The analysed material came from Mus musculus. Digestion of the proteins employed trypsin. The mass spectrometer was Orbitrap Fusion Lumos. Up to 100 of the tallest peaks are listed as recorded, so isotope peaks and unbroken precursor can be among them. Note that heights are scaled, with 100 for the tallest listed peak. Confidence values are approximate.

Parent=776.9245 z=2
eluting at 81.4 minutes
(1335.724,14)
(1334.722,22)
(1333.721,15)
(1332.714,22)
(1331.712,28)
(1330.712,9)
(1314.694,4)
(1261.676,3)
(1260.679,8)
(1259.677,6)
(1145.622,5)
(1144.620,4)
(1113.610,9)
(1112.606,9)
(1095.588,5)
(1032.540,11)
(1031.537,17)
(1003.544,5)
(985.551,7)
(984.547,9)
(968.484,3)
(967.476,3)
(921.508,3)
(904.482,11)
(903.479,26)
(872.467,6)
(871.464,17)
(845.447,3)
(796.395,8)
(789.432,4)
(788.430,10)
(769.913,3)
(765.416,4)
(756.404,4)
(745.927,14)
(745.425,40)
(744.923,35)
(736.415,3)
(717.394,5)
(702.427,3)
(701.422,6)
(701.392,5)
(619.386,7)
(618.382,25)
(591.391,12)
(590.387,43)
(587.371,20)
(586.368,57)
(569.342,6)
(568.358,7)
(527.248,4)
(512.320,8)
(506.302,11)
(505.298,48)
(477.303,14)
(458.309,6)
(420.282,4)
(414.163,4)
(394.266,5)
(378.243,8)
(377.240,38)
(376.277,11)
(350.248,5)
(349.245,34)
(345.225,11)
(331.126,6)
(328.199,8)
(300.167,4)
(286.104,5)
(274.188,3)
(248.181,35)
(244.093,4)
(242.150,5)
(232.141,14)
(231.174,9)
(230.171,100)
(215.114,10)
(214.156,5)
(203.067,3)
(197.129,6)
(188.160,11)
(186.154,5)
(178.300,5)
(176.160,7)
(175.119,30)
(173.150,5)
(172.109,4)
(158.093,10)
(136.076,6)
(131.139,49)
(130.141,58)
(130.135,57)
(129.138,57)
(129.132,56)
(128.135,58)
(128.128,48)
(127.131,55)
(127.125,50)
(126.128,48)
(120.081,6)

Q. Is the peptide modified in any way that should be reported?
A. Yes, the peptide carries a TMT 6/10/11-plex tag on the N-terminus and oxidation on M4.

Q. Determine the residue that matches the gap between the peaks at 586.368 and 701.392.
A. The gap equals 115.024 and corresponds to aspartate (D), which has a residue mass of 115.027.

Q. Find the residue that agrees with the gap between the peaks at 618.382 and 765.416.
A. Observed difference: 147.034. Matching residue: methionine (M) with oxidation. Residue mass: 147.035.

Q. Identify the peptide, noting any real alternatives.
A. (tmt)-FQIM(ox)SDQIIGR, probability 0.99

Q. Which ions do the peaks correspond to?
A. cleaved tag 230.171; tag reporter 130.141; tag reporter 128.135; tag reporter 129.138; tag reporter 130.135; y5 586.368; tag reporter 129.132; tag reporter 127.131; tag reporter 127.125; tag reporter 131.139; tag reporter 126.128; b2 505.298; tag reporter 128.128; a3 590.387; precursor-CH4SO 2+ M+1 745.425; b1 377.240; precursor-CH4SO 2+ 744.923; a1 349.245; y1 175.119; b6-CH4SO 903.479; b3 618.382; y5 M+1 587.371; b7-CH4SO 1031.537; y8-CH4SO 871.464; precursor-CH4SO 2+ M+2 745.927; a2 477.303; y2 232.141; a3 M+1 591.391; y3 345.225; b6-CH4SO M+1 904.482; b7-CH4SO M+1 1032.540; b2 M+1 506.302; y2-NH3 215.114; y7 788.430; y1-NH3 158.093; y10-CH4SO 1112.606; y9-CH4SO 984.547; cleaved tag M+1 231.174; y10-CH4SO M+1 1113.610; y3-NH3 328.199; b1 M+1 378.243; b3 M+1 619.386; y9-CH4SO M+1 985.551; b4-CH4SO 701.422; imm. F 120.081; internal SDQ 331.126; y8-CH4SO M+1 872.467; y5-NH3 569.342; y4 458.309; a1 M+1 350.248; b8-CH4SO M+1 1145.622; y6 701.392; y7 M+1 789.432; b8-CH4SO 1144.620; b4 765.416; b6 967.476; b4-CH4SO M+1 702.427; b6 M+1 968.484

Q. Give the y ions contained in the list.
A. y1, y2, y3, y4, y5, y6 and y7.

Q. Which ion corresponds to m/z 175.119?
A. m/z 175.119: y1, the last residue (R), charge 1+.

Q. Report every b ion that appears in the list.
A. b1, b2, b3, b4 and b6.